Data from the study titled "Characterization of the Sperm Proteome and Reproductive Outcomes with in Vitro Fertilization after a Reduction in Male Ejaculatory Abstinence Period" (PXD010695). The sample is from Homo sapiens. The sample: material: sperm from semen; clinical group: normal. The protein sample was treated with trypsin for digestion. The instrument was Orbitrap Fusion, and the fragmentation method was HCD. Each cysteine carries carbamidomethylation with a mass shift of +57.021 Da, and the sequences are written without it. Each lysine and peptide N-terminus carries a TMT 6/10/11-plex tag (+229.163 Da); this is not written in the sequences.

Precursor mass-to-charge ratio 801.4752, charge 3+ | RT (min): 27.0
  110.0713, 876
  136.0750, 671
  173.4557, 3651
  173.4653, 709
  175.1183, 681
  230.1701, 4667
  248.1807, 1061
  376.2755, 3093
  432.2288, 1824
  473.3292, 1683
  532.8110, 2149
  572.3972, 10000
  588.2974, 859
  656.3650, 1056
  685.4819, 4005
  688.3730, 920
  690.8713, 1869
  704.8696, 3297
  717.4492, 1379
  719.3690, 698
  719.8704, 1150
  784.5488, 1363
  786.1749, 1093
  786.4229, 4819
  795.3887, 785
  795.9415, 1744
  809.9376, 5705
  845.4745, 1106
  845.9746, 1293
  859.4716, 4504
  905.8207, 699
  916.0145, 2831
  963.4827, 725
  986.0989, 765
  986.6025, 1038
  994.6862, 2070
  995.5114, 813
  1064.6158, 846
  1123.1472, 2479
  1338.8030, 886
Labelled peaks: 376.2755 -> y(1) +K, 572.3972 -> y(3) +PV, 685.4819 -> y(4) +L, 784.5488 -> y(5) +V, 994.6862 -> y(7) +PL, 1338.8030 -> y(10) +PSC, 986.0989 -> y(13)++ +FQK, 432.2288 -> b(2) +SD, 1064.6158 -> b(5) +FQK, 532.8110 -> b(5)++, 704.8696 -> b(8)++ +PSC, 809.9376 -> b(10)++ +PL, 859.4716 -> b(11)++ +V, 916.0145 -> b(12)++ +L, 230.1701 -> tag ion, 986.6025 -> y(13)++ isotope
Possible sequences:
- SDFQKPSCPLVLPVK [very high]
Modified residues: only the fixed ones | Monoisotopic mass: 2401.4012 Da | Share of listed intensity explained: 60% | Bonds covered: 7 of 14 | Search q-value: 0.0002 | From protein: Ciliary microtubule inner protein 6 (CIMIP6, Q8N5S3) | Protein positions: 104-118 | Species: Homo sapiens | Order taken from the database: S1-D2, F3-K5, P6-C8, P9-L10, P13-V14